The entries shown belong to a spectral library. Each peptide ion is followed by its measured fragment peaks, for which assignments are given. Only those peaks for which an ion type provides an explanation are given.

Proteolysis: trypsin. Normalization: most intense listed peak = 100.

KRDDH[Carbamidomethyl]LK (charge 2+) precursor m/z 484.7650
129.103 2 y1-18
147.110 1 y1
260.194 2 y2
268.175 1 b2-17
346.165 3 b5-18^2+
437.246 2 y3-17
454.270 4 y3
475.764 8 precursor-18^2+
498.239 1 b4-17
515.262 6 b4
681.344 5 a5
684.342 1 y5
692.310 2 b5-17
709.344 14 b5
794.432 10 a6
804.407 1 b6-18
822.425 5 b6
840.435 4 y6
968.526 100 precursor
Match probability: 90%